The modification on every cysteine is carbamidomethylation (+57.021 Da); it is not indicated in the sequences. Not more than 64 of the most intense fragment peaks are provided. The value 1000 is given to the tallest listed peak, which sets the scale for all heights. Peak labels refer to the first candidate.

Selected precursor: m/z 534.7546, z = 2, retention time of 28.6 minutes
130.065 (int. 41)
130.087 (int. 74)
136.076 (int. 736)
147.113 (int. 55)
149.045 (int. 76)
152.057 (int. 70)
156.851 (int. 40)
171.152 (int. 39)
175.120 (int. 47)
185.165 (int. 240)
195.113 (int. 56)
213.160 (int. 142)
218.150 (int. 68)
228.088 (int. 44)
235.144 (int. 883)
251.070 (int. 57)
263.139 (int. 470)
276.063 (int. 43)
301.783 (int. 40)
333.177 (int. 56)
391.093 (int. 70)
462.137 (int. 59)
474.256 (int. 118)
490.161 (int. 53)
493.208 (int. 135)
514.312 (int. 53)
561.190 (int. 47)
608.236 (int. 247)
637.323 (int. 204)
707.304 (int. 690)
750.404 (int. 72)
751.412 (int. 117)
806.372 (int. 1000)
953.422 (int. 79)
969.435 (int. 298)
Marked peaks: 147.113 -> y1 +K, 218.150 -> y2 +A, 333.177 -> y3 +D, 493.208 -> y4 +C, 608.236 -> y5 +D, 707.304 -> y6 +V, 806.372 -> y7 +V, 969.435 -> y8 +Y, 263.139 -> b2 +VY, 130.087 -> y1-NH3, 235.144 -> a2, 276.063 -> DC internal, 391.093 -> DCD internal, 490.161 -> VDCD internal, 136.076 -> imm Y
Best match: VYVVDCDAK
Estimated probability: 0.99
Alternative assignments: none found
Monoisotopic mass: 1067.4957 Da; Matched intensity: 75%; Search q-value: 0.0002; Protein: DNA, SC011 (AO090011000046, Q2U1F7); Location: 1702-1710; Order taken from the database: none

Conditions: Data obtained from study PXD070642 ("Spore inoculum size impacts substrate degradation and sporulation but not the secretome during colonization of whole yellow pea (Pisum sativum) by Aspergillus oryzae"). Species listed for the study: Lathyrus oleraceus and Aspergillus oryzae RIB40. Cleavage enzyme: trypsin. Recorded on Orbitrap Exploris 480.